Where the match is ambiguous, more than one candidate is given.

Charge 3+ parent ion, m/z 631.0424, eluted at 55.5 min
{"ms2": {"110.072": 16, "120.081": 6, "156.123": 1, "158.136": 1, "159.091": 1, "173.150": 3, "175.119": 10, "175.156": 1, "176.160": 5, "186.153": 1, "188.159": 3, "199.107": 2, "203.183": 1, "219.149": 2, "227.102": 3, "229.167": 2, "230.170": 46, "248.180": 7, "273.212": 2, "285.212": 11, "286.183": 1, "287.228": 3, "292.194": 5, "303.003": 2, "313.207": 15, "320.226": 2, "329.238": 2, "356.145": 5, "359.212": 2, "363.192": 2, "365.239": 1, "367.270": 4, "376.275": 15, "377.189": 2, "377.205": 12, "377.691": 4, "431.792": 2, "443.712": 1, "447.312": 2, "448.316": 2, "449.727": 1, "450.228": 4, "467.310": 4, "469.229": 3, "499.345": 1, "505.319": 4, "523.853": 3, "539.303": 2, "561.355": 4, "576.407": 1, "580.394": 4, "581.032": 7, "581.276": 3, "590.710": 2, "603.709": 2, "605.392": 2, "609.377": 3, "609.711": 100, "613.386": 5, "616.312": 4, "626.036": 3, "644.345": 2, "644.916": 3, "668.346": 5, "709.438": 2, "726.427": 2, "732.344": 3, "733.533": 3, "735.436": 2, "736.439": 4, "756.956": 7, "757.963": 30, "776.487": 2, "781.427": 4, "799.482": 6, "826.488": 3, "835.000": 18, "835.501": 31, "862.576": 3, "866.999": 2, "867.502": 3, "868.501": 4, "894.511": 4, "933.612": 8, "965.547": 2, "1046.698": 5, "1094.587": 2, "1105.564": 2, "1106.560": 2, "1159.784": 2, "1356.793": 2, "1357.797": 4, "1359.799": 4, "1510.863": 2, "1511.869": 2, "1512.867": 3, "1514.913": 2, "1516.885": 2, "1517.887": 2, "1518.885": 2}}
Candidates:
1. [TMT6plex]-M[Oxidation]PEEILAEK[TMT6plex]K[TMT6plex] | very high, 99%
Organism: Equus caballus
Fragment ions: 230.17 = intact tag, 367.27 = y2²⁺, 376.28 = y1, 377.21 = b1, 431.79 = y3²⁺, 467.31 = y4²⁺, 523.85 = y5²⁺, 539.30 = b3-CH4SO, 580.39 = y6²⁺, 609.71 = precursor-CH4SO³⁺, 644.92 = y7²⁺, 668.35 = b4-CH4SO, 709.44 = y8²⁺, 732.34 = b4, 733.53 = y2, 757.96 = y9²⁺, 781.43 = b5-CH4SO, 862.58 = y3, 894.51 = b6-CH4SO, 933.61 = y4, 965.55 = b7-CH4SO, 1046.70 = y5, 1094.59 = b8-CH4SO, 1159.78 = y6, 1514.91 = y9

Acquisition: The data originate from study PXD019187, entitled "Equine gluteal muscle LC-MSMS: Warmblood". Sample: Equus caballus. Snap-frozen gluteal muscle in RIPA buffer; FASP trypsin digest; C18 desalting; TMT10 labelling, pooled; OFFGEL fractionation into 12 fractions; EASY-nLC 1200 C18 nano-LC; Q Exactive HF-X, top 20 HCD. Experimental condition: strain: Warmblood; material: gluteus medius muscle; mixed groups: myofibrillar myopathy and control horses in one TMT10 set; extract: RIPA buffer protein extract, tryptic peptides. Digestion protease: trypsin.